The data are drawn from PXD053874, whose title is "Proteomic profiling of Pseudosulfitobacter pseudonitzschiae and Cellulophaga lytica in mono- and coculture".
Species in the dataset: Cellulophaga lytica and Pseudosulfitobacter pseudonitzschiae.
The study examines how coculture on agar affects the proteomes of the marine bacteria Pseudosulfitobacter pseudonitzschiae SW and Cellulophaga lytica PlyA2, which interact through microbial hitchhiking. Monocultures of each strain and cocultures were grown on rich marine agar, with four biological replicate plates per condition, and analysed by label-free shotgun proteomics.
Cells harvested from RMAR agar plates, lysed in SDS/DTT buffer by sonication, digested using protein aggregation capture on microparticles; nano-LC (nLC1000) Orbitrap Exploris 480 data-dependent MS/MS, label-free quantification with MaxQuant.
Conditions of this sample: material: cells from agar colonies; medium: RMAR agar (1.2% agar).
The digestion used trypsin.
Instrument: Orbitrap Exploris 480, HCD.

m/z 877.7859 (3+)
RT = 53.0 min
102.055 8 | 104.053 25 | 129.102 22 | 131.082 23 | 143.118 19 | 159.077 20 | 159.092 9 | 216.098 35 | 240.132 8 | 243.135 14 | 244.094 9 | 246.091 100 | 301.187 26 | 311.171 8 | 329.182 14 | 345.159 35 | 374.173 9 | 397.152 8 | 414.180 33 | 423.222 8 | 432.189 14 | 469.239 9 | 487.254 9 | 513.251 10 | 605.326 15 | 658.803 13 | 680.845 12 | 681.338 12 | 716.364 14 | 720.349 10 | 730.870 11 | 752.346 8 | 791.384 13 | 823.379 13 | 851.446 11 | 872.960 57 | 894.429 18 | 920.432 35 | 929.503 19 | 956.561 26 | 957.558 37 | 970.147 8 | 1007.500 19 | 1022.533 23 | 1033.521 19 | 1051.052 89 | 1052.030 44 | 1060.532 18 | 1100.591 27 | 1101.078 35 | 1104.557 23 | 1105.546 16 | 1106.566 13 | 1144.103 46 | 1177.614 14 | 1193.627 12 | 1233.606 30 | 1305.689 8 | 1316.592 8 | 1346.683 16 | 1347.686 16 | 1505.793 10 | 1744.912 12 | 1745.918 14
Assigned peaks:
- 246.091: b2
- 1051.052: y21++
- 872.960: y17++
- 1144.103: y23++
- 345.159: b3
- 414.180: b4-H2O
- 1100.591: y22++
- 104.053: M immonium
- 1022.533: y20++
- 129.102: y1-H2O
- 1007.500: y9
- 929.503: y18++
- 894.429: y8
- 329.182: AEK internal
- 1745.918: y17 13C
- 243.135: EL internal
- 432.189: b4
- 1177.614: y11
- 1106.566: y10
- 823.379: y7
- 1193.627: y24++
- 1744.912: y17
- 513.251: b5-H2O
- 1505.793: y14
- 244.094: GGE internal
- 240.132: PAA internal
- 423.222: y3
- 752.346: y6
- 102.055: E immonium
- 1305.689: y12
- 311.171: PAAA internal
Suggested sequence: MNVSVGGELPAAAEKAVLAAAEEFEK
Confidence: confident
Alternatives: none found
Elemental formula: C115H187N29O39S | Theoretical neutral mass: 2630.3262 Da | Intensity explained: 54% | Bond coverage: 16 of 25 | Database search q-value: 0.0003 | Species: Cellulophaga lytica | Measured neutral mass: 2630.336 Da | Peptide ends: one end was not made by the enzyme